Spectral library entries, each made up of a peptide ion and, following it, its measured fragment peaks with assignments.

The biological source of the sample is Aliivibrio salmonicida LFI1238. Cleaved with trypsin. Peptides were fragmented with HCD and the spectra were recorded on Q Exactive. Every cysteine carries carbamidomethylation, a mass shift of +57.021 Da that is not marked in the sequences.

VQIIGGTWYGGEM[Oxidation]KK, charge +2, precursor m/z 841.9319
117.102 ... 102
129.102 ... 57 <y1-18>
147.113 ... 19 <y1>
159.092 ... 20 <imm(W)>
185.165 ... 61
194.081 ... 30
199.180 ... 67 <internal II-28>
200.139 ... 21 <a2>
204.134 ... 24
211.107 ... 149 <b2-17>
213.160 ... 28
214.155 ... 30 <internal QI-28>
227.175 ... 23 <internal II>
228.134 ... 1000 <b2>
242.150 ... 21 <internal QI>
341.218 ... 313 <b3>
358.244 ... 21 <y3-64>
404.250 ... 23
422.243 ... 27 <y3>
601.330 ... 51 <y6-64>
608.304 ... 20 <y5>
615.285 ... 21 <y11^2>
665.328 ... 82 <y6>
671.825 ... 29 <y12^2>
728.367 ... 29 <y13^2>
764.394 ... 42 <y7-64>
775.392 ... 31
828.392 ... 51 <y7>
922.465 ... 29
950.472 ... 21 <y8-64>
1014.469 ... 42 <y8>
1108.549 ... 26
1165.563 ... 143 <y11-64>
1172.539 ... 41 <y10>
1229.561 ... 155 <y11>
1278.648 ... 87 <y12-64>
1342.645 ... 83 <y12>
1391.732 ... 46 <y13-64>
1455.725 ... 37 <y13>
1456.735 ... 41 <y13 iso1>
Probability: 99%

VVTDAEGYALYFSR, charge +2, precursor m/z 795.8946
120.081 ... 117 <imm(F)>
129.102 ... 177
136.076 ... 159 <imm(Y)>
147.113 ... 86
159.077 ... 70 <internal DA-28>
171.149 ... 1000 <a2>
175.119 ... 168 <y1>
187.072 ... 91 <internal DA>
189.087 ... 59 <internal TD-28>
199.144 ... 583 <b2>
201.087 ... 108 <internal AE>
201.123 ... 141 <internal VT>
217.082 ... 292 <internal TD>
229.118 ... 76
258.109 ... 72 <internal AEG>
262.151 ... 130 <y2>
274.103 ... 179
288.119 ... 218 <internal TDA>
298.139 ... 60 <internal VTD-18>
300.192 ... 61 <b3>
316.150 ... 61 <internal VTD>
359.192 ... 94
375.114 ... 124
387.188 ... 198 <internal VTDA>
409.219 ... 180 <y3>
415.218 ... 60 <b4>
417.161 ... 75 <internal TDAE>
572.283 ... 284 <y4>
685.366 ... 224 <y5>
756.404 ... 376 <y6>
841.434 ... 110
905.433 ... 86
919.468 ... 158 <y7>
976.489 ... 693 <y8>
1041.552 ... 64
1105.534 ... 369 <y9>
1117.588 ... 72
1176.568 ... 224 <y10>
1291.597 ... 138 <y11>
1392.645 ... 289 <y12>
Probability: 99%

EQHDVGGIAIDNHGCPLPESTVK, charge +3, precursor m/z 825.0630
227.102 ... 282 <internal PE>
240.098 ... 140 <b2-18>
246.181 ... 295 <y2>
252.109 ... 136 <internal NH>
253.093 ... 757 <internal HD>
296.124 ... 150 <internal PES-18>
314.135 ... 163 <internal PES>
334.150 ... 135
347.228 ... 144 <y3>
352.161 ... 165 <internal HDV>
377.156 ... 444 <b3-18>
379.161 ... 198
395.167 ... 385 <b3>
397.171 ... 234
434.260 ... 354 <y4>
492.183 ... 1000 <b4-18>
510.194 ... 375 <b4>
563.257 ... 193
591.252 ... 380 <b5-18>
609.262 ... 274 <b5>
612.806 ... 183 <y11^2>
660.356 ... 966 <y6>
669.827 ... 160 <y12^2>
705.294 ... 149 <b7-18>
739.363 ... 380 <y21^3>
793.342 ... 133 <b15-18^2>
818.378 ... 158 <b8-18>
819.060 ... 334 <prec-18^3>
836.389 ... 155 <b8>
870.492 ... 733 <y8>
889.414 ... 147 <b9-18>
907.420 ... 302 <b9>
924.454 ... 132 <y18-17^2>
932.964 ... 350 <y18^2>
982.499 ... 261 <y19^2>
1030.523 ... 175 <y9>
1040.012 ... 218 <y20^2>
1087.545 ... 647 <y10>
1205.573 ... 152
1454.673 ... 133
Probability: 99%